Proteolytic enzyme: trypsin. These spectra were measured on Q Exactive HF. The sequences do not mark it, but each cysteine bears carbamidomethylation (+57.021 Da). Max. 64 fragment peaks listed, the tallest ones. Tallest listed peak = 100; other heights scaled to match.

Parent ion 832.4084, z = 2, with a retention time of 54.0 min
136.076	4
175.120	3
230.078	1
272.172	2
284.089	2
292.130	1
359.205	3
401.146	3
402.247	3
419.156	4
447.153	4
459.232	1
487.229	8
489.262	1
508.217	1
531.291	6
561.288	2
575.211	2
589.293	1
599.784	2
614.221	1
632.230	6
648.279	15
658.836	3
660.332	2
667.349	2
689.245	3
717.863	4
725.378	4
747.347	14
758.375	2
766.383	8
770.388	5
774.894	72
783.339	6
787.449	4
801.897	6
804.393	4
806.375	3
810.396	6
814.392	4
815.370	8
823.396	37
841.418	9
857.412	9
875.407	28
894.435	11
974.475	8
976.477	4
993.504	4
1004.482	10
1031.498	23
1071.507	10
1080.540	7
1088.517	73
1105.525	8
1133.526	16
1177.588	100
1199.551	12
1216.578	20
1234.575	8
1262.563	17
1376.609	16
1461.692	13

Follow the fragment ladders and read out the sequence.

The precursor sits at m/z 832.4084 with charge 2+, so the neutral mass is 1662.802 Da.

The y-ion series, read from the C-terminus, with a start of 19.018 (water plus a proton):
y1 175.120: +156.102 = R
y3 402.247: +227.127 = a mass that would fit A + R, or L/I + N, or Q + V
y4 531.291: +129.044 = E
y5 660.332: +129.041 = E
y6 823.396: +163.064 = Y
y7 894.435: +71.039 = A
y8 993.504: +99.069 = V
y9 1080.540: +87.036 = S
y10 1177.588: +97.048 = P
Subtracting the last y ion from MH+: 486.22 = a gap (residues unknown)

b ions, from the N-terminus, starting at a proton (1.007):
b2 230.078: +229.071 = a mass that would fit D + N
b4 487.229: +257.151 = a mass that would fit E + K, or R + T
b(n) 770.388: +283.159 = a gap (residues unknown)
b(n) 841.418: +71.030 = A
b(n) 1004.482: +163.064 = Y
b(n) 1133.526: +129.044 = E
b(n) 1262.563: +129.037 = E
b(n) 1376.609: +114.046 = N
Subtract the last b ion from the whole peptide (MH+, less water): 269.19 = a mass that would fit L/I + R

Across the two ladders, b 1376.609 to the complement of y 175.120: 113.09 = L/I

These singly charged ions give only part of the sequence: [gap 229.071][gap 257.151]PSVAYEENLR. Each L may be isoleucine.

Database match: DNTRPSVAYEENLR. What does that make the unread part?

DN weighs 229.070, for the gap of 229.071.
TR weighs 257.149, for the gap of 257.151.
The peptide's calculated mass is 1662.796 Da.

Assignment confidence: secure, 99%
Peak labels: 175.120 y1 | 402.247 y3 | 531.291 y4 | 660.332 y5 | 823.396 y6 | 894.435 y7 | 993.504 y8 | 1080.540 y9 | 1177.588 y10 | 589.293 y10^2 | 667.349 y11^2 | 774.894 y13^2 | 230.078 b2 | 487.229 b4 | 770.388 b7 | 841.418 b8 | 1004.482 b9 | 1133.526 b10 | 1262.563 b11 | 1376.609 b12 | 806.375 y6-17 | 976.477 y8-17 | 658.836 y11-17^2 | 766.383 y13-17^2 | 459.232 a4 | 1105.525 a10 | 1234.575 a11 | 136.076 Y immonium